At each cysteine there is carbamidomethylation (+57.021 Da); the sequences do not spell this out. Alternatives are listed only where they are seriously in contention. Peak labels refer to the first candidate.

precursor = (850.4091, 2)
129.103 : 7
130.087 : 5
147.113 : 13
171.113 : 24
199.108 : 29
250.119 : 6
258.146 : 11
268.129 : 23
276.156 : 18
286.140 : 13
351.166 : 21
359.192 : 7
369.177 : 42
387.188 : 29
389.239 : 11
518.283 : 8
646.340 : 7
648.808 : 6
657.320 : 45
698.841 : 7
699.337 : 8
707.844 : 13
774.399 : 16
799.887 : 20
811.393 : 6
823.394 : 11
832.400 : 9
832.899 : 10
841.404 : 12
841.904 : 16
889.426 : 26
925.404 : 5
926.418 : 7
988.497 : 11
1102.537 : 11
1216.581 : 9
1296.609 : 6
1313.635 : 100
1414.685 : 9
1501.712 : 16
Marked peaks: 129.10 -> y1-H2O, 130.09 -> y1-NH3, 147.11 -> y1, 171.11 -> a2, 199.11 -> b2, 258.15 -> a3, 268.13 -> b3-H2O, 276.16 -> y2, 286.14 -> b3, 359.19 -> a4, 369.18 -> b4-H2O, 387.19 -> b4, 389.24 -> y3, 518.28 -> y4, 646.34 -> y5, 648.81 -> y11-NH3++, 657.32 -> y11++, 698.84 -> y12-H2O++, 699.34 -> y12-NH3++, 707.84 -> y12++, 774.40 -> y6, 799.89 -> y14++, 811.39 -> b8, 841.40 -> parent-H2O++, 841.90 -> parent-NH3++, 889.43 -> y7, 926.42 -> b9, 988.50 -> y8, 1102.54 -> y9, 1216.58 -> y10, 1296.61 -> y11-NH3, 1313.64 -> y11, 1414.69 -> y12, 1501.71 -> y13
Proposed sequence: TPSTPNNVDQQEIEK, 99%
PTMs: none
Error: -1.4 ppm
Intensity explained: 91%
Bonds covered: 14 of 14
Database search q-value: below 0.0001
From protein: Ubiquinone biosynthesis O-methyltransferase (ubiG, Q7N2M5)
Position in protein: 5-19
Observed mass: 1698.804 Da
Stretches of unproven order: none

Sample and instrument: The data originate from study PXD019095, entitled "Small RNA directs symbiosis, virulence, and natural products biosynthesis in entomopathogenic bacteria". Species: Photorhabdus laumondii. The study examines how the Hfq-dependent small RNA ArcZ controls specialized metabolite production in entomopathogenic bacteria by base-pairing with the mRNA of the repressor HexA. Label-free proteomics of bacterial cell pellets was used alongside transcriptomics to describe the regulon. Protease used: trypsin. Tandem mass spectra were obtained on Q Exactive.